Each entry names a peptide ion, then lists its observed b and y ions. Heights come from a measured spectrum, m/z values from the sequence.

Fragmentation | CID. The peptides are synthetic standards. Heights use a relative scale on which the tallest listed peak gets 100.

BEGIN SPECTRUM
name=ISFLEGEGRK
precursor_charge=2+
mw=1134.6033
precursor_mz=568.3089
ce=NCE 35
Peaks
[201.123,5] b2
[303.214,4] y2
[338.175,2] y6²⁺
[348.192,16] b3
[360.235,25] y3
[394.717,10] y7²⁺
[461.276,6] b4
[468.251,98] y8²⁺
[489.278,8] y4
[495.256,4] b9²⁺
[511.767,93] y9²⁺
[546.299,100] y5
[590.318,5] b5
[647.340,1] b6
[675.342,73] y6
[776.383,19] b7
[788.426,40] y7
[935.495,20] y8
[989.505,21] b9
[1022.527,8] y9
END SPECTRUM

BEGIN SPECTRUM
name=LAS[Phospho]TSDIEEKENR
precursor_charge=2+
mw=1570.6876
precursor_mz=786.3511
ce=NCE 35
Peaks
[289.162,27] y2
[352.127,2] b3
[418.204,17] y3
[459.238,4] y7²⁺
[516.751,4] y8²⁺
[540.207,2] b5
[546.299,39] y4
[560.267,4] y9²⁺
[610.791,100] y10²⁺
[642.274,3] b11²⁺
[655.233,10] b6
[675.342,39] y5
[694.290,33] y11²⁺
[768.318,20] b7
[804.385,39] y6
[897.360,2] b8
[917.469,46] y7
[1026.403,3] b9
[1032.496,15] y8
[1119.528,20] y9
[1154.498,3] b10
[1220.575,36] y10
[1283.540,4] b11
[1397.583,2] b12
END SPECTRUM

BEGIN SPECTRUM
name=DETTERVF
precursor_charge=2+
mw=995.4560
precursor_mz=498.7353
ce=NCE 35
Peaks
[166.086,29] y1
[245.077,42] b2
[265.155,13] y2
[346.124,19] b3
[366.662,3] b6²⁺
[376.701,13] y6²⁺
[416.196,26] b7²⁺
[421.256,23] y3
[441.222,10] y7²⁺
[447.172,6] b4
[550.298,26] y4
[576.215,6] b5
[651.346,52] y5
[732.316,29] b6
[752.394,100] y6
[831.384,100] b7
END SPECTRUM

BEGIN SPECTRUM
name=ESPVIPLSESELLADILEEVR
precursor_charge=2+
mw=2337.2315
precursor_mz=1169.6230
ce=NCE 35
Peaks
[403.230,2] y3
[413.203,4] b4
[526.287,16] b5
[532.273,8] y4
[645.357,10] y5
[736.424,3] b7
[758.441,10] y6
[823.456,3] b8
[873.468,24] y7
[906.983,32] y16²⁺
[944.505,34] y8
[952.499,4] b9
[963.525,17] y17²⁺
[1039.531,3] b10
[1057.589,22] y9
[1061.586,46] y19²⁺
[1105.102,1] y20²⁺
[1281.657,9] b12
[1299.715,5] y11
[1386.747,14] y12
[1394.741,12] b13
[1465.778,7] b14
[1515.790,5] y13
[1580.805,5] b15
[1602.822,9] y14
[1693.889,6] b16
[1715.906,2] y15
[1806.974,3] b17
[1812.959,100] y16
[1926.043,5] y17
[1936.016,2] b18
END SPECTRUM

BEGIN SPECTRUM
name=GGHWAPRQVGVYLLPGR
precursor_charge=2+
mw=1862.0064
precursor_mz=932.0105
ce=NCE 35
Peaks
[329.193,38] y3
[438.188,19] b4
[442.277,17] y4
[445.723,2] b8²⁺
[487.295,2] y9²⁺
[495.257,4] b9²⁺
[509.226,40] b5
[523.768,13] b10²⁺
[555.361,12] y5
[573.302,18] b11²⁺
[606.278,6] b6
[654.833,49] b12²⁺
[677.901,24] y12²⁺
[711.375,32] b13²⁺
[713.420,23] y13²⁺
[718.425,20] y6
[762.379,11] b7
[767.917,10] b14²⁺
[806.460,25] y14²⁺
[816.444,5] b15²⁺
[817.493,10] y7
[844.955,6] b16²⁺
[874.515,32] y8
[874.989,17] y15²⁺
[890.438,15] b8
[903.500,19] y16²⁺
[973.583,20] y9
[989.506,6] b9
[1046.528,5] b10
[1101.641,23] y10
[1145.596,17] b11
[1308.660,12] b12
[1354.795,6] y12
[1421.744,26] b13
[1425.833,4] y13
[1534.828,100] b14
[1688.902,14] b16
END SPECTRUM

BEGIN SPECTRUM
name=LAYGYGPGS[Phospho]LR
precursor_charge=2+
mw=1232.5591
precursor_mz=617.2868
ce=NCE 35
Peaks
[175.119,2] y1
[185.128,1] b2
[288.203,5] y2
[348.192,5] b3
[405.213,9] b4
[415.184,4] y7²⁺
[455.201,5] y3
[512.223,8] y4
[525.226,70] y9²⁺
[560.745,10] y10²⁺
[568.277,100] b5
[609.276,30] y5
[625.298,3] b6
[666.297,44] y6
[779.372,1] b8
[829.360,12] y7
[886.382,17] y8
[946.371,2] b9
[1049.445,5] y9
[1059.455,3] b10
END SPECTRUM

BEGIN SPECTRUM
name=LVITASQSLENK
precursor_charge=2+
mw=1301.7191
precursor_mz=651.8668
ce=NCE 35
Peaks
[213.160,23] b2
[261.156,20] y2
[326.244,15] b3
[359.690,3] y6²⁺
[390.198,32] y3
[403.206,3] y7²⁺
[427.292,20] b4
[489.249,8] y9²⁺
[498.329,30] b5
[503.282,31] y4
[545.791,100] y10²⁺
[585.361,22] b6
[590.314,53] y5
[595.325,15] y11²⁺
[713.419,38] b7
[718.373,24] y6
[800.451,18] b8
[805.405,90] y7
[876.442,61] y8
[913.535,22] b9
[977.490,68] y9
[1042.578,21] b10
[1090.574,61] y10
[1156.621,10] b11
[1189.642,2] y11
END SPECTRUM

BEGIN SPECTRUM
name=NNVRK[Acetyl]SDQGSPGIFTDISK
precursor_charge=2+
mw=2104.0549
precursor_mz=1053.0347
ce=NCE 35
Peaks
[347.229,10] y3
[462.256,6] y4
[484.263,5] b4
[563.304,7] y5
[613.300,4] b11²⁺
[641.810,4] b12²⁺
[654.368,4] b5
[682.838,1] y13²⁺
[698.352,3] b13²⁺
[710.372,23] y6
[726.354,2] y14²⁺
[741.400,5] b6
[771.887,2] b14²⁺
[822.410,3] b15²⁺
[823.456,5] y7
[856.427,100] b7
[879.924,2] b16²⁺
[880.477,8] y8
[889.458,6] y16²⁺
[936.466,5] b17²⁺
[938.992,7] y17²⁺
[977.530,49] y9
[979.982,7] b18²⁺
[984.486,16] b8
[996.013,3] y18²⁺
[1041.507,9] b9
[1064.562,5] y10
[1121.584,8] y11
[1128.539,60] b10
[1225.592,2] b11
[1249.642,25] y12
[1282.613,5] b12
[1364.669,4] y13
[1395.698,32] b13
[1451.701,3] y14
[1542.766,12] b14
[1621.807,3] y15
[1643.814,5] b15
[1758.841,16] b16
[1871.925,7] b17
END SPECTRUM

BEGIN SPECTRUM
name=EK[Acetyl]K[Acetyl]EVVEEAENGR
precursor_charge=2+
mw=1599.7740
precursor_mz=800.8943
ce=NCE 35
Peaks
[232.140,3] y2
[300.155,11] b2
[346.183,23] y3
[399.224,14] b6²⁺
[402.678,3] y7²⁺
[452.212,60] y8²⁺
[470.261,7] b3
[475.226,40] y4
[501.746,4] y9²⁺
[528.266,3] b8²⁺
[546.263,67] y5
[566.267,1] y10²⁺
[599.304,6] b4
[628.306,2] b10²⁺
[651.320,12] y11²⁺
[675.306,52] y6
[685.328,7] b11²⁺
[698.372,15] b5
[713.838,2] b12²⁺
[736.373,11] y12²⁺
[804.348,4] y7
[903.417,100] y8
[926.483,6] b7
[1002.485,35] y9
[1055.526,8] b8
[1126.563,6] b9
[1131.528,49] y10
[1255.605,5] b10
[1301.633,28] y11
[1369.648,5] b11
[1426.670,2] b12
[1471.739,2] y12
END SPECTRUM

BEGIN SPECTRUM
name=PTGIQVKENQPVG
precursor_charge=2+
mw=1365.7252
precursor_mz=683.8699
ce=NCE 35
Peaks
[199.108,1] b2
[256.129,3] b3
[272.160,32] y3
[369.213,11] b4
[400.219,3] y4
[484.264,4] b9²⁺
[497.272,13] b5
[499.767,5] y9²⁺
[514.262,3] y5
[548.293,5] b10²⁺
[556.309,2] y10²⁺
[584.820,2] y11²⁺
[596.340,53] b6
[635.344,4] y12²⁺
[643.305,6] y6
[646.354,100] b12²⁺
[724.435,10] b7
[771.400,29] y7
[853.478,7] b8
[870.468,20] y8
[967.521,9] b9
[998.527,24] y9
[1095.579,85] b10
[1111.611,2] y10
[1168.632,13] y11
[1269.680,2] y12
END SPECTRUM

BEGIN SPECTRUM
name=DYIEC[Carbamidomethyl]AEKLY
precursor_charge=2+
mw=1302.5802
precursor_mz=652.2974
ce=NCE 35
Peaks
[279.098,6] b2
[295.165,17] y2
[392.182,6] b3
[423.260,10] y3
[505.218,49] b8²⁺
[513.252,5] y8²⁺
[521.224,5] b4
[552.303,8] y4
[561.760,26] b9²⁺
[594.784,3] y9²⁺
[623.340,12] y5
[681.255,4] b5
[752.292,6] b6
[783.371,9] y6
[881.335,32] b7
[912.413,13] y7
[1009.430,67] b8
[1025.497,6] y8
[1122.514,100] b9
END SPECTRUM